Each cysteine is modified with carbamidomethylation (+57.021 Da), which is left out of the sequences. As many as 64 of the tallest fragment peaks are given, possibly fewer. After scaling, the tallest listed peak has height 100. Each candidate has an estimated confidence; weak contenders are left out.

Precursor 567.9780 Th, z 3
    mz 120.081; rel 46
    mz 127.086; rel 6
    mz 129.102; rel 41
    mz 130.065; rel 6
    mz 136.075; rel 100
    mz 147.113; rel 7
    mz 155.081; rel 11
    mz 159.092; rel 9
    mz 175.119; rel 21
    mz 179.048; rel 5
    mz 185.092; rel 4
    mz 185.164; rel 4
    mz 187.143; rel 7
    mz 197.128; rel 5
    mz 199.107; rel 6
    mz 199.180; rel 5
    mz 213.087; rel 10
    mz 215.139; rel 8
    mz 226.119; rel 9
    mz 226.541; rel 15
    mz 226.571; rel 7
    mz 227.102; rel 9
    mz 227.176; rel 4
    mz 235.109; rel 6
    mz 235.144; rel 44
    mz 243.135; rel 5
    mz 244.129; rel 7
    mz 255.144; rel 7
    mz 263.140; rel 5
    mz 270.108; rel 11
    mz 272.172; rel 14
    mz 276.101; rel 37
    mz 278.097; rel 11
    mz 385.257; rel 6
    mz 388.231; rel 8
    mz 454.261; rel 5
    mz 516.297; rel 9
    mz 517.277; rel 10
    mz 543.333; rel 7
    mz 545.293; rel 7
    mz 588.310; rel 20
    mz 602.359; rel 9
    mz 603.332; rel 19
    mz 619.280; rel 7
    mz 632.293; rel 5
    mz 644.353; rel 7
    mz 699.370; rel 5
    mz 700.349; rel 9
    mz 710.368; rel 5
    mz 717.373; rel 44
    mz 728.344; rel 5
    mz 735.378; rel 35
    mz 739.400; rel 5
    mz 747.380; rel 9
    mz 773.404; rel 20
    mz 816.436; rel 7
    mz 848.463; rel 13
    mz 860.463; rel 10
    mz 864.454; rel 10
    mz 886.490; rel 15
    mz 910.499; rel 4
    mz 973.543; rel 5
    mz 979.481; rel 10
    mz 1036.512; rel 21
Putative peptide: STDKIVELVNSMIPR
Estimated probability: 99%
Next best: none close
Precursor mass error: -0.5 ppm
Protein's organism: Fervidobacterium pennivorans
Assigned peaks:
    mz 120.081; rel 46; annotation none
    mz 127.086; rel 6; annotation none
    mz 129.102; rel 41; annotation none
    mz 130.065; rel 6; annotation none
    mz 136.075; rel 100; annotation none
    mz 147.113; rel 7; annotation none
    mz 155.081; rel 11; annotation none
    mz 159.092; rel 9; annotation none
    mz 175.119; rel 21; annotation y1
    mz 179.048; rel 5; annotation none
    mz 185.092; rel 4; annotation none
    mz 185.164; rel 4; annotation none
    mz 187.143; rel 7; annotation none
    mz 197.128; rel 5; annotation none
    mz 199.107; rel 6; annotation none
    mz 199.180; rel 5; annotation none
    mz 213.087; rel 10; annotation none
    mz 215.139; rel 8; annotation none
    mz 226.119; rel 9; annotation none
    mz 226.541; rel 15; annotation none
    mz 226.571; rel 7; annotation none
    mz 227.102; rel 9; annotation none
    mz 227.176; rel 4; annotation none
    mz 235.109; rel 6; annotation none
    mz 235.144; rel 44; annotation none
    mz 243.135; rel 5; annotation none
    mz 244.129; rel 7; annotation none
    mz 255.144; rel 7; annotation y2-NH3
    mz 263.140; rel 5; annotation none
    mz 270.108; rel 11; annotation none
    mz 272.172; rel 14; annotation y2
    mz 276.101; rel 37; annotation none
    mz 278.097; rel 11; annotation none
    mz 385.257; rel 6; annotation y3
    mz 388.231; rel 8; annotation none
    mz 454.261; rel 5; annotation none
    mz 516.297; rel 9; annotation y4
    mz 517.277; rel 10; annotation none
    mz 543.333; rel 7; annotation none
    mz 545.293; rel 7; annotation b5
    mz 588.310; rel 20; annotation none
    mz 602.359; rel 9; annotation none
    mz 603.332; rel 19; annotation y5
    mz 619.280; rel 7; annotation none
    mz 632.293; rel 5; annotation none
    mz 644.353; rel 7; annotation b6
    mz 699.370; rel 5; annotation y6-H2O
    mz 700.349; rel 9; annotation y6-NH3
    mz 710.368; rel 5; annotation none
    mz 717.373; rel 44; annotation y6
    mz 728.344; rel 5; annotation none
    mz 735.378; rel 35; annotation none
    mz 739.400; rel 5; annotation none
    mz 747.380; rel 9; annotation none
    mz 773.404; rel 20; annotation b7
    mz 816.436; rel 7; annotation y7
    mz 848.463; rel 13; annotation none
    mz 860.463; rel 10; annotation none
    mz 864.454; rel 10; annotation none
    mz 886.490; rel 15; annotation b8
    mz 910.499; rel 4; annotation none
    mz 973.543; rel 5; annotation none
    mz 979.481; rel 10; annotation none
    mz 1036.512; rel 21; annotation none

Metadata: The sample material stems from Fervidobacterium pennivorans DSM 9078. Experimental condition: strain: DSM 9078; genome: CP003260. Protein cleavage by trypsin. Mass spectrometer: Orbitrap Exploris 480.